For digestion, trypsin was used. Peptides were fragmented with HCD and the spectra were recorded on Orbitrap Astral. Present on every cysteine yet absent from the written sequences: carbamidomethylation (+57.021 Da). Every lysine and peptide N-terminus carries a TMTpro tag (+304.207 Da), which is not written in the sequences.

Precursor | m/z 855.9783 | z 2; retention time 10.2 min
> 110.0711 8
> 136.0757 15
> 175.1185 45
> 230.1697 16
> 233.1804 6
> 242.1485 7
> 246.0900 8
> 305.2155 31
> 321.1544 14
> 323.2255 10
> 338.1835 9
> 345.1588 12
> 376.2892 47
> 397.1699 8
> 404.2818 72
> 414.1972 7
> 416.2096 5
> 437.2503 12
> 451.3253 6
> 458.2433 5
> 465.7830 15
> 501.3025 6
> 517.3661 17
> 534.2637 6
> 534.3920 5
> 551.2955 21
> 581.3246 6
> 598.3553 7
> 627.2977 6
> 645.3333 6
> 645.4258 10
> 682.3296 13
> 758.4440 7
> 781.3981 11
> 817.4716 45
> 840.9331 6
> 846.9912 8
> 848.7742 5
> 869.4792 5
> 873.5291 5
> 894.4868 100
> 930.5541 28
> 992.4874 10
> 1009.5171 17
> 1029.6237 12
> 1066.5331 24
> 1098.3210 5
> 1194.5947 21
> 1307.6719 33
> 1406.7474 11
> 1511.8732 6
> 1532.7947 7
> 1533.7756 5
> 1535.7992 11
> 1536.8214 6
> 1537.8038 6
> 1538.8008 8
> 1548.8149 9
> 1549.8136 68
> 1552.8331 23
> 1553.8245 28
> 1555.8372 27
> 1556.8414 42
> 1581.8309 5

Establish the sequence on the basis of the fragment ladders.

Precursor at m/z 855.9783 and 2+, hence neutral mass 1709.942 Da.

y series | from C-terminus | start H2O + H+ (19.018):
y1 175.1185: +156.1007 = R
y2 338.1835: +163.0650 = Y
y3 437.2503: +99.0668 = V
y4 551.2955: +114.0452 = N
y5 682.3296: +131.0341 = M
y6 781.3981: +99.0685 = V
y7 894.4868: +113.0887 = L/I
y8 1009.5171: +115.0303 = D
y9 1066.5331: +57.0160 = G
y10 1194.5947: +128.0616 = Q
y11 1307.6719: +113.0772 = L/I
Whole peptide (MH+) minus the last y ion: 403.28 = V with the terminal +304.21

b ladder as read from the N-terminus, with a proton (1.007) as the base:
b1 404.2818: +403.2745 = V with the terminal +304.21
b2 517.3661: +113.0843 = L/I
b3 645.4258: +128.0597 = Q
b5 817.4716: +172.0458 = a gap that fits D + G (order open)
b6 930.5541: +113.0825 = L/I
b7 1029.6237: +99.0696 = V
b? 1536.8214: +507.1977 = an open gap
From the end of the b ladder to the whole peptide (MH+, less water): 156.12 = R

The spectrum matches VLQGDLVMNVYR, whose calculated mass is 1709.946 Da. The ladders do not distinguish L from I.

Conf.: high, 99%
Matched peaks: 136.0757 [immonium Y], 175.1185 [y1], 242.1485 [internal LQ], 246.0900 [internal MN], 305.2155 [intact tag], 321.1544 [y2-NH3], 338.1835 [y2], 345.1588 [internal VMN], 376.2892 [a1], 404.2818 [b1], 414.1972 [internal LQGD], 437.2503 [y3], 458.2433 [internal LVMN], 517.3661 [b2], 534.2637 [y4-NH3], 551.2955 [y4], 645.3333 [y11-H2O++], 645.4258 [b3], 682.3296 [y5], 781.3981 [y6], 817.4716 [b5], 894.4868 [y7], 930.5541 [b6], 992.4874 [y8-NH3], 1009.5171 [y8], 1029.6237 [b7], 1066.5331 [y9], 1194.5947 [y10], 1307.6719 [y11], 1536.8214 [b11]